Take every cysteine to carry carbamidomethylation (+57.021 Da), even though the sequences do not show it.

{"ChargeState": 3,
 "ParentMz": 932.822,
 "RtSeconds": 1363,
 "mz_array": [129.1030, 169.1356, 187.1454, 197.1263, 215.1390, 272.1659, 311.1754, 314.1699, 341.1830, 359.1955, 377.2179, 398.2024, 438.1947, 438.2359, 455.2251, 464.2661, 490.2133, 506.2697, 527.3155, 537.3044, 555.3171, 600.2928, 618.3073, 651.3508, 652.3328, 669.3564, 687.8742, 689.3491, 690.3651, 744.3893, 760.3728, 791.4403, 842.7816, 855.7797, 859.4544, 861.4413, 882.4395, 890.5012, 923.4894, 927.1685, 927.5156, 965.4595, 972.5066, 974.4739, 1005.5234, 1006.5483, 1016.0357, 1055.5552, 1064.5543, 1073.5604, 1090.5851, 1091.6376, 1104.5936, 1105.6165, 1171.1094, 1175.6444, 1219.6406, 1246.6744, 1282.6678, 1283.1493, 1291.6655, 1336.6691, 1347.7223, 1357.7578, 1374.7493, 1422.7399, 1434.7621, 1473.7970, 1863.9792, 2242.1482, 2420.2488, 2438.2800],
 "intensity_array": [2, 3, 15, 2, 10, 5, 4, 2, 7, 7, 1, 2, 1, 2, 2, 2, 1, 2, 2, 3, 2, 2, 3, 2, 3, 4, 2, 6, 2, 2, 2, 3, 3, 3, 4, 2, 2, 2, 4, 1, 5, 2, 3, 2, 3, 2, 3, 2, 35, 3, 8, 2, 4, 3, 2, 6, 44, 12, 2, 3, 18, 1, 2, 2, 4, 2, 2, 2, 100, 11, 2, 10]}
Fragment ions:
y22^2	1219.6406
y19^2	1064.5543
y24^2	1291.6655
a2	187.1454
y11	1246.6744
y20	2242.1482
b2	215.1390
y22	2438.2800
y9	1090.5851
b4-H2O	341.1830
b4	359.1955
y8	927.5156
b3	272.1659
b7	669.3564
y12	1374.7493
y17^2	972.5066
y9-NH3	1073.5604
b6-H2O	537.3044
b7-NH3	652.3328
y18^2	1016.0357
y24-NH3^2	1283.1493
y13	1473.7970
b7-H2O	651.3508
y1-H2O	129.1030
int SPVN	398.2024
b5-H2O	438.2359
b6	555.3171
y12^2	687.8742
y19-H2O^2	1055.5552
y21^2	1171.1094
b2-H2O	197.1263
y8^2	464.2661
a6	527.3155
y24^3	861.4413
y24-H2O^2	1282.6678
b14	1422.7399
y22-H2O	2420.2488
Leading candidate: TLGSPVNPSDINQVQGVYPSRPELTK (confidence 99%)
Mods: none | Chemical formula: C122H198N34O41 | Theoretical neutral mass: 2795.4454 Da | Explained intensity: 57% | Measured neutral mass: 2795.444 Da | Order not shown by the fragments: T1-L2, D10-Q13, G16-V17, P19-K26

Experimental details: Proteins were cut into peptides with trypsin. The mass spectrometer used for acquisition was TripleTOF 6600+.